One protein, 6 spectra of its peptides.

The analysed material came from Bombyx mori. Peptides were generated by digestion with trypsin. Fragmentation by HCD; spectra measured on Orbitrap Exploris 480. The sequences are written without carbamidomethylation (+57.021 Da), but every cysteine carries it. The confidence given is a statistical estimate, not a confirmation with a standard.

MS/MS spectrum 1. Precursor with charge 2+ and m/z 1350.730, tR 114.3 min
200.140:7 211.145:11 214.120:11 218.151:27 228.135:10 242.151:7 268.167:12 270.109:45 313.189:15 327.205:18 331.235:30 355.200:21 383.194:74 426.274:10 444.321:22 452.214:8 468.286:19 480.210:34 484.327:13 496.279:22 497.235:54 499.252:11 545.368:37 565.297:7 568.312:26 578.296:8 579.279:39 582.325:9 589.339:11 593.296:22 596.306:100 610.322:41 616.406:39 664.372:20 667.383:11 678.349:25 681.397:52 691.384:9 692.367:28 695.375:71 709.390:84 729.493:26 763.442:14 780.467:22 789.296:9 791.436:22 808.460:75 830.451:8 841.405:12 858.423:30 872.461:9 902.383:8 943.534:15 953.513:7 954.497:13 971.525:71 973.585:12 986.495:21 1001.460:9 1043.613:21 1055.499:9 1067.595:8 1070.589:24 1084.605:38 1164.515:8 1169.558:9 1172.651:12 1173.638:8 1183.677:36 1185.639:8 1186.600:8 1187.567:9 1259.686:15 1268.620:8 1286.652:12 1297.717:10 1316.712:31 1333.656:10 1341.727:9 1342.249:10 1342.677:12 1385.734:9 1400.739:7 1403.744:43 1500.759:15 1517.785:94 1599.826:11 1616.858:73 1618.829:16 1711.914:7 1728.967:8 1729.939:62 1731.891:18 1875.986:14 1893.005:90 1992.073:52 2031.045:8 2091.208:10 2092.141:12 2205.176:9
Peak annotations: 200.14 y2-H2O | 211.15 b2 | 214.12 int NV | 218.15 y2 | 228.14 int LN | 268.17 b3 | 270.11 int PGD | 313.19 int NVV | 327.21 int LNV | 331.24 y3 | 355.20 a4 | 383.19 b4 | 426.27 int LNVV | 444.32 y4 | 468.29 a5 | 496.28 b5 | 497.24 int PGDLN | 545.37 y5 | 582.33 a6 | 593.30 b6-NH3 | 596.31 int PGDLNV | 610.32 b6 | 616.41 y6 | 681.40 a7 | 691.38 b7-H2O | 692.37 b7-NH3 | 709.39 b7 | 729.49 y7 | 780.47 a8 | 791.44 b8-NH3 | 808.46 b8 | 943.53 a9 | 953.51 b9-H2O | 954.50 b9-NH3 | 971.53 b9 | 1043.61 y10 | 1084.61 b10 | 1172.65 y11 | 1183.68 b11 | 1259.69 y12 | 1297.72 b12 | 1316.71 y13 | 1341.73 p-H2O++ | 1385.73 y14-H2O | 1403.74 y14 | 1500.76 y15-NH3 | 1517.79 y15 | 1599.83 y16-NH3 | 1616.86 y16 | 1729.94 y17 | 1875.99 y18-NH3 | 1893.01 y18 | 1992.07 y19 | 2205.18 y21
Best candidate: LPGDLNVVYLVNSGSEANELATLLAK
Conf.: confident

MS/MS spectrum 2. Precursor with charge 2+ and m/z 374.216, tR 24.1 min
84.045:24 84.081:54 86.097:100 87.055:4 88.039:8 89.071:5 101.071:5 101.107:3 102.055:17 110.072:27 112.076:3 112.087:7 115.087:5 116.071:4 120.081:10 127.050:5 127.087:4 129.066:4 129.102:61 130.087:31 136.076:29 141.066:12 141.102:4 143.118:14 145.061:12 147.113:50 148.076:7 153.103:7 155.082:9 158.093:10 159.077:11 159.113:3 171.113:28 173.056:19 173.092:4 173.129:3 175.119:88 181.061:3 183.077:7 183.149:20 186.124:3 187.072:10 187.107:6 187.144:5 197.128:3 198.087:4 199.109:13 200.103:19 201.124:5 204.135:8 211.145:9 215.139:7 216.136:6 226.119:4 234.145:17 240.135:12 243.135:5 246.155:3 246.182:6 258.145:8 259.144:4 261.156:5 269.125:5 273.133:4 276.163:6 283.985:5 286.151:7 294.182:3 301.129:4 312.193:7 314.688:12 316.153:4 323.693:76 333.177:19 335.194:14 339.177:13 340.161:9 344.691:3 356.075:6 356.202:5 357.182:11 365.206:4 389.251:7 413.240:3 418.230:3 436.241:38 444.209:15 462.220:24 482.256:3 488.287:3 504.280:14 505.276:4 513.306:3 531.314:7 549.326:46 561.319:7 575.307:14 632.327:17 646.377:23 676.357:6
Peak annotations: 84.08 imm. K-NH3 | 86.10 imm. L/I | 101.11 imm. K | 129.10 y1-H2O | 130.09 y1-NH3 | 147.11 y1 | 171.11 a2 | 199.11 b2 | 216.14 y2-H2O | 234.15 y2 | 294.18 b3-H2O | 312.19 b3 | 314.69 y6-H2O++ | 323.69 y6++ | 335.19 y3 | 413.24 b4 | 418.23 y4-H2O | 436.24 y4 | 531.31 y5-H2O | 549.33 y5 | 646.38 y6
Best candidate: TPLTTSK
Conf.: confident

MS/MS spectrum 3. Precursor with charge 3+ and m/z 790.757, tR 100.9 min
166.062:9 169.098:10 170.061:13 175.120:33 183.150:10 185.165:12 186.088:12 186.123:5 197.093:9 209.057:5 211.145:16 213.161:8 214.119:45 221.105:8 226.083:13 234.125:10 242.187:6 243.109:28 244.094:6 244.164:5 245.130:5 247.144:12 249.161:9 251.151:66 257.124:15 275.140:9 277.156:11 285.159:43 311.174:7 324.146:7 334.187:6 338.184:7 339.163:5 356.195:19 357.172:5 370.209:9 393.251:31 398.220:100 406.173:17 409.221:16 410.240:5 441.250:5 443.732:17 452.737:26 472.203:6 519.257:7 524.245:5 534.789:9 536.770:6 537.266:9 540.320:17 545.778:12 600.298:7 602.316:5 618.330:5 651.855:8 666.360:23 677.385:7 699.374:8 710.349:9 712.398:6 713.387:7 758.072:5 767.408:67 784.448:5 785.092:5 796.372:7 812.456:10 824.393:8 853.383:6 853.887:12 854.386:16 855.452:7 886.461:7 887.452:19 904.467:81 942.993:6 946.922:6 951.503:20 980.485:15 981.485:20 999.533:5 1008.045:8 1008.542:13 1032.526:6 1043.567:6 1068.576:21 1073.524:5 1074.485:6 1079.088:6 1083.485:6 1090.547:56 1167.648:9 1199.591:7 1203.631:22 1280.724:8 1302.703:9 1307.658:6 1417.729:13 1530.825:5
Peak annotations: 175.12 y1 | 185.17 int VL-CO | 186.09 int NA | 186.12 a2 | 197.09 b2-NH3 | 213.16 int VL | 214.12 b2 | 242.19 int LK | 244.09 int DQ | 249.16 int LY-CO | 257.12 int NAA | 277.16 int LY | 285.16 b3 | 324.15 int WH | 338.18 y2 | 339.16 b4-NH3 | 356.20 b4 | 370.21 int NAAL | 443.73 y7-H2O++ | 452.74 y7++ | 472.20 int DQLD | 534.79 b10++ | 536.77 y8-H2O++ | 537.27 y8-NH3++ | 545.78 y8++ | 602.32 y9++ | 651.86 y10++ | 666.36 y5 | 712.40 b7 | 767.41 y6 | 785.09 p-NH3+++ | 886.46 y7-H2O | 887.45 y14++ | 904.47 y7 | 942.99 y15-NH3++ | 951.50 y15++ | 999.53 y16-NH3++ | 1008.05 y16++ | 1008.54 b18-NH3++ | 1043.57 y17++ | 1068.58 b10 | 1073.52 y8-NH3 | 1079.09 y18++ | 1090.55 y8 | 1167.65 b11 | 1203.63 y9 | 1280.72 b12 | 1302.70 y10 | 1417.73 y11 | 1530.83 y12
Best candidate: VNAALKDQLDVLWHTTNLYR
Conf.: confident

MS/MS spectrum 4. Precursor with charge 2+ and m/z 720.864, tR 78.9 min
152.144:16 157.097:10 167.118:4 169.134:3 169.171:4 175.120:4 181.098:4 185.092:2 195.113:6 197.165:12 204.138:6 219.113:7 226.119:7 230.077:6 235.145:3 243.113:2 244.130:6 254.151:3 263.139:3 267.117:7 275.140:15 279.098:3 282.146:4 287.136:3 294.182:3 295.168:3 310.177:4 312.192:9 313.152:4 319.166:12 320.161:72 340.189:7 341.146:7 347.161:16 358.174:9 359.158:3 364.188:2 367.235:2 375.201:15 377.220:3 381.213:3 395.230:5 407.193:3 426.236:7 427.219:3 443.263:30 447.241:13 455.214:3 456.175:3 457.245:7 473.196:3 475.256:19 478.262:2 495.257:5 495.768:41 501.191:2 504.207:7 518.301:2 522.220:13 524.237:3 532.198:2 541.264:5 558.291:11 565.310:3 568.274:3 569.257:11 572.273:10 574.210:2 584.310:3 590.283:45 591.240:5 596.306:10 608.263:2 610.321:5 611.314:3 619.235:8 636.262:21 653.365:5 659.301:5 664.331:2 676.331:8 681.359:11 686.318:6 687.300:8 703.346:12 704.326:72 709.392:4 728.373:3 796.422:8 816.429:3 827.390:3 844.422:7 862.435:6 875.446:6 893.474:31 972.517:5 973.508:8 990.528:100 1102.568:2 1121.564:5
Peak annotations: 157.10 b2 | 282.15 int PPS | 287.14 int TNA | 310.18 y2 | 320.16 b3 | 364.19 y3-NH3 | 381.21 y3 | 395.23 int PPSI | 447.24 y8++ | 495.26 y4 | 495.77 y9++ | 596.31 y5 | 610.32 int PPSITN | 709.39 y6 | 796.42 y7 | 893.47 y8 | 972.52 y9-H2O | 973.51 y9-NH3 | 990.53 y9 | 1121.56 y10
Best candidate: GVYMPPSITNAYK
Conf.: confident

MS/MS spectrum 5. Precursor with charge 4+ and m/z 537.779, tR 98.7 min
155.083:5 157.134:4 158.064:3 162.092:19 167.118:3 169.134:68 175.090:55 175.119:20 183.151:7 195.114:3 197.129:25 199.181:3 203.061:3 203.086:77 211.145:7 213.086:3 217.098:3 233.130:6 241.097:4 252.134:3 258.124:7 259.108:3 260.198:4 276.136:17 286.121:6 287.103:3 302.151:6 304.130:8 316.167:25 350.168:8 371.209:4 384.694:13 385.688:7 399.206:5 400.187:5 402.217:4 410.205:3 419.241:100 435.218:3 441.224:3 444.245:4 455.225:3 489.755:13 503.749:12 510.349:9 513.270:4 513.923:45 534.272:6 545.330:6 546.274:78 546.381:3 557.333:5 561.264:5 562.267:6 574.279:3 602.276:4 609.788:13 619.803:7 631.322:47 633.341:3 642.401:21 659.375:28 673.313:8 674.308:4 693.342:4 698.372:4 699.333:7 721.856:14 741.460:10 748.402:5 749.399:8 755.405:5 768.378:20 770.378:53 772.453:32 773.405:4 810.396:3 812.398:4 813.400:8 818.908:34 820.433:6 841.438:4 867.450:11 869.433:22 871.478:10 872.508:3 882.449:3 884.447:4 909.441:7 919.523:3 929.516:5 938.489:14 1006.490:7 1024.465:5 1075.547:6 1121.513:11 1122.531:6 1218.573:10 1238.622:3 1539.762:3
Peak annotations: 155.08 int PG | 167.12 int PP-CO | 169.13 int PV-CO | 175.09 a2 | 175.12 y1 | 183.15 int IP-CO | 195.11 int PP | 197.13 int PV | 203.09 b2 | 211.15 int IP | 213.09 int PD | 252.13 int PPG | 302.15 int PGF | 316.17 b3 | 384.69 y6++ | 399.21 int PPGF | 402.22 y3-NH3 | 419.24 y3 | 513.92 y13+++ | 534.27 y4 | 546.27 y14+++ | 562.27 int PPGFY | 602.28 int PGFYH | 619.80 y10++ | 631.32 y5 | 673.31 int PGFYHA | 693.34 y11++ | 721.86 y12++ | 768.38 y6 | 770.38 y13++ | 810.40 y14-NH3++ | 818.91 y14++ | 867.45 y7 | 938.49 y8 | 1075.55 y9 | 1238.62 y10 | 1539.76 y13
Best candidate: MAIPVPPGFYHAVHPDPFR
Conf.: confident

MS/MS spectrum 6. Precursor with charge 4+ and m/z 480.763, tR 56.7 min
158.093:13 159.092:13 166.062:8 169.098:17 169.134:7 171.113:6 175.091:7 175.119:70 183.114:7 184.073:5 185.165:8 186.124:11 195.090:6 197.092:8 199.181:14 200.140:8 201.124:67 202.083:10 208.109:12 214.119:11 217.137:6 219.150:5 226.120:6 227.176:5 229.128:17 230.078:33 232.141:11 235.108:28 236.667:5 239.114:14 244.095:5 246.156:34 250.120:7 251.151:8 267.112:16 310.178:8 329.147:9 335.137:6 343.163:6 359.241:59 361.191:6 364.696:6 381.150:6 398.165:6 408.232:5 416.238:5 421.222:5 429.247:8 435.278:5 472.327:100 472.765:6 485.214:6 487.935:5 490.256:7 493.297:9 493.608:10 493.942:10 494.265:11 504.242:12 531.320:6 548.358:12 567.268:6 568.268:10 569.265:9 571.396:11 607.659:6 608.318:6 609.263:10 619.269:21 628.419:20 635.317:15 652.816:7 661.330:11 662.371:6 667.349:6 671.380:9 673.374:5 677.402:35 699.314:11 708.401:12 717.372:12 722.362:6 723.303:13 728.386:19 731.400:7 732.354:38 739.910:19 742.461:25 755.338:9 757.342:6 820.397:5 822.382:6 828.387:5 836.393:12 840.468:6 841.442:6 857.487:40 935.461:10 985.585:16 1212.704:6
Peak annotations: 158.09 y1-NH3 | 175.12 y1 | 186.12 a2 | 197.09 b2-NH3 | 199.18 int LI-CO | 202.08 int ND-CO | 214.12 b2 | 227.18 int LI | 229.13 y2-NH3 | 230.08 int ND | 236.67 y4++ | 239.11 int HE-CO | 244.10 int EN | 246.16 y2 | 251.15 int IH | 267.11 int HE | 329.15 b3 | 343.16 int NDI | 359.24 y3 | 429.25 y8++ | 472.33 y4 | 493.30 y9++ | 493.61 y13+++ | 493.94 y13+++ isotope | 571.40 y5 | 607.66 y16+++ | 628.42 y6 | 662.37 y12-H2O++ | 671.38 y12++ | 731.40 y13-NH3++ | 739.91 y13++ | 742.46 y7 | 822.38 b7 | 840.47 y8-NH3 | 857.49 y8 | 935.46 b8 | 985.59 y9 | 1212.70 y11
Best candidate: VNDIHENIKDNGVLIAR
Conf.: confident

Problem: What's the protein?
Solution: Alanine--glyoxylate aminotransferase 2, mitochondrial (A0A8R1WNA8).

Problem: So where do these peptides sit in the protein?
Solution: GVYMPPSITNAYK (44-56), VNAALKDQLDVLWHTTNLYR (96-115), LPGDLNVVYLVNSGSEANELATLLAK (130-155), MAIPVPPGFYHAVHPDPFR (188-206), TPLTTSK (419-425), VNDIHENIKDNGVLIAR (426-442).

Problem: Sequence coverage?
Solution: 12%, that is 102 of 859 residues.